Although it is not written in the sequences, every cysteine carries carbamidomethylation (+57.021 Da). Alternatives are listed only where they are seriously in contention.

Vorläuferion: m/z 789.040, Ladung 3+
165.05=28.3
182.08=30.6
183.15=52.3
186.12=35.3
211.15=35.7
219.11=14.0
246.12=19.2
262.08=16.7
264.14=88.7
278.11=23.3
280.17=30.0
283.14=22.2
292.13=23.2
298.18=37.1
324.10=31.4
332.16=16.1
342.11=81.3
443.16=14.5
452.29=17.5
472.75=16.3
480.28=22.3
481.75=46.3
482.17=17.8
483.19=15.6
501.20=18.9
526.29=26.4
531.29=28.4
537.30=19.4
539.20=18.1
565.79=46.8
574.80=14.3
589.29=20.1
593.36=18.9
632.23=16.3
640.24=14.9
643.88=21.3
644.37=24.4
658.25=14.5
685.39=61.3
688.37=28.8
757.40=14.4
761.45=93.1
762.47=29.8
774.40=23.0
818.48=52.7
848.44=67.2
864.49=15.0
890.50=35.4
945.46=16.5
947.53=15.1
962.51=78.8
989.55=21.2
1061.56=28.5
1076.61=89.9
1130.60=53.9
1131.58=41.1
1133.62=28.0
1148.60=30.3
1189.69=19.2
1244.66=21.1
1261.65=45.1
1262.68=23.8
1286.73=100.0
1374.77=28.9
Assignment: STGKPTLYNVSLIMSDTGGTCY
Confidence: firm, 99%
Mods: only the fixed ones
Calculated monoisotopic mass: 2364.0977 Da
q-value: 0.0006
Precursor neutral mass: 2364.098 Da
Stretches of unproven order: S1-L7, M14-D16, T17-G19
Peaks accounted for: 182.08 = y1, 324.10 = y2-H2O, 332.16 = internal IMS, 342.11 = y2, 443.16 = y3, 472.75 = b9-H2O++, 481.75 = b9++, 482.17 = y4-H2O, 531.29 = b10++, 539.20 = y5-H2O, 565.79 = b11-H2O++, 574.80 = b11++, 640.24 = y6-H2O, 658.25 = y6, 685.39 = b7, 848.44 = b8, 945.46 = b9-NH3, 962.51 = b9, 1061.56 = b10, 1130.60 = b11-H2O, 1131.58 = b11-NH3, 1148.60 = b11, 1244.66 = b12-NH3, 1261.65 = b12, 1374.77 = b13

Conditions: Sample from Mus musculus. Experimental condition: material: plasma-derived exosomes; treatment: untreated. The peptides come from proteins digested with trypsin. The instrument used was Q Exactive.